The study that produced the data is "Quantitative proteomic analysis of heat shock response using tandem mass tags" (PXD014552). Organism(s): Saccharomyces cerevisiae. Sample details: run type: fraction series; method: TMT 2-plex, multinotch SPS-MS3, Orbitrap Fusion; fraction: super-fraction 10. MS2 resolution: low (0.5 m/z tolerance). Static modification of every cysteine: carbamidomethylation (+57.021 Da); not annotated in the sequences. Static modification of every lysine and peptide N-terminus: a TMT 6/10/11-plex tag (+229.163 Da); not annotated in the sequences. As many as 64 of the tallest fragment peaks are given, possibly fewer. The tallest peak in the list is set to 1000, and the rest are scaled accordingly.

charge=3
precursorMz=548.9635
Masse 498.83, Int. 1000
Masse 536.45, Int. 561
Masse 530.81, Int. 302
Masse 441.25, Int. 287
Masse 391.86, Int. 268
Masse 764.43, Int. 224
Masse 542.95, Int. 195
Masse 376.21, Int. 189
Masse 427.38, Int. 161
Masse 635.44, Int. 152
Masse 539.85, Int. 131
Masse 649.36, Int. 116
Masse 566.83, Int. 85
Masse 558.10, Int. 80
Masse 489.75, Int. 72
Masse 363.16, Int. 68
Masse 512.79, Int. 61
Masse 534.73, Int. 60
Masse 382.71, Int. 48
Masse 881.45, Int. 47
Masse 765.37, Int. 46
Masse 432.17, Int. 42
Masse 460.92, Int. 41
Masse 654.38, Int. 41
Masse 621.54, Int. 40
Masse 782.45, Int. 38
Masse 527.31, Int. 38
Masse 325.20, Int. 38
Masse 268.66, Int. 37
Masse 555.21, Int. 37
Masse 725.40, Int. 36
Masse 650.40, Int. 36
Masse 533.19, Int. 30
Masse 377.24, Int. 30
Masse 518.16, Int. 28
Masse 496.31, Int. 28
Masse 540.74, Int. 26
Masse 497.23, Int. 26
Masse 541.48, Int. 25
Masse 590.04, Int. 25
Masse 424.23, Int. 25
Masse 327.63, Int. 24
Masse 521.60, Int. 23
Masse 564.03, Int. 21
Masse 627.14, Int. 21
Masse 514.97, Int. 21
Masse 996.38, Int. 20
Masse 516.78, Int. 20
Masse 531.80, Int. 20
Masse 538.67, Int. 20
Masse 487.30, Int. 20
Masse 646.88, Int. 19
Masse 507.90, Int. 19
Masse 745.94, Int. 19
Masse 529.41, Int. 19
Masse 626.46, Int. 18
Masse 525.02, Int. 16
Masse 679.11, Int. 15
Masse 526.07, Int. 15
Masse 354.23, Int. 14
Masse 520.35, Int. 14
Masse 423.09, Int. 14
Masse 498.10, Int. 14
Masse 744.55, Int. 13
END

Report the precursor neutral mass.
Mass (neutral) 1643.869 Da, computed as (m/z − 1.00728) × 3.

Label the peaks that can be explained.
  376.21 y1 +K
  536.45 y2 +C
  268.66 y2++
  649.36 y3 +L
  325.20 y3++
  764.43 y4 +D
  460.92 y6++ +GV
  496.31 y7++ +A
  424.23 b2 +GH
  654.38 b4 +TE
  327.63 b4++
  725.40 b5 +A
  363.16 b5++
  782.45 b6 +G
  391.86 b6++
  881.45 b7 +V
  441.25 b7++
  498.83 b8++ +D
  555.21 b9++ +L
  635.44 b10++ +C
  542.95 precursor-H2O+++
  377.24 y1 iso1
  650.40 y3 iso1
  765.37 y4 iso1

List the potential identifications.
1. GHTEAGVDLCK (near certain)

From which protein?
3,4-dihydroxy-2-butanone 4-phosphate synthase (RIB3, Q99258), residues 147 to 157.

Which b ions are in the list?
b2, b4, b5, b6, b7, b8, b9 and b10.

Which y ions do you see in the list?
y1, y2, y3, y4, y6 and y7.

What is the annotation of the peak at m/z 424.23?
That's b2 at m/z 424.23, in other words the first 2 residues (GH), charge 1+.